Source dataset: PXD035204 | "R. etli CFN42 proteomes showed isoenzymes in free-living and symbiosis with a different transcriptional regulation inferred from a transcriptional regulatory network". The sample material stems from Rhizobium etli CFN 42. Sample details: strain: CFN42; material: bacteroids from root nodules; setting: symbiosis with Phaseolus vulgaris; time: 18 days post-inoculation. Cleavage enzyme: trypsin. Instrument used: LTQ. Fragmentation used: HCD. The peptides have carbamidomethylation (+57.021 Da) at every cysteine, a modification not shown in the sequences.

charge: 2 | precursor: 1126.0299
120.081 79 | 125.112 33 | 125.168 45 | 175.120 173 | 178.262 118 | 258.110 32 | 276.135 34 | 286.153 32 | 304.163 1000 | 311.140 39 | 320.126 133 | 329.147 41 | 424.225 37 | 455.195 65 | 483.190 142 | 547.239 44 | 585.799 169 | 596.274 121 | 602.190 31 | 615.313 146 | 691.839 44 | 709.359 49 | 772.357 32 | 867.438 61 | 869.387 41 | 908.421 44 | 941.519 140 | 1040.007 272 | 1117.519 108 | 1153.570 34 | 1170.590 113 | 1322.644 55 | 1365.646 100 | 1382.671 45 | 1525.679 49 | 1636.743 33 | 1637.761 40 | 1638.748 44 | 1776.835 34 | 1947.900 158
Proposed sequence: GDFYILCPDNDVARPVDER - 0.99
Modified residues: only the fixed ones
Calculated mass: 2250.0375 Da
Bond coverage: 11 of 18
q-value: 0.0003
From protein: Probable oxidoreductase protein (RHE_CH03925, Q2K3B6)
Residues: 238-256
Residues whose order the peaks leave open: G1-D2, P8-D9, N10-D11, V12-R14, P15-D17
Identified fragments: y1 (175.120) | y2 (304.163) | y5 (615.313) | y8 (941.519) | y10 (1170.590) | y10++ (585.799) | y12 (1382.671) | y12++ (691.839) | y17++ (1040.007) | b3 (320.126) | b4 (483.190) | b5 (596.274) | b6 (709.359) | b7 (869.387) | b14 (1636.743) | b17 (1947.900) | y2-H2O (286.153) | y10-NH3 (1153.570) | y12-NH3 (1365.646) | y13-NH3 (1525.679) | y14-NH3 (1638.748) | b16-NH3++ (908.421) | a4 (455.195) | parent-NH3++ (1117.519) | internal FY (311.140) | internal NDV (329.147) | internal FYI (424.225) | imm F (120.081)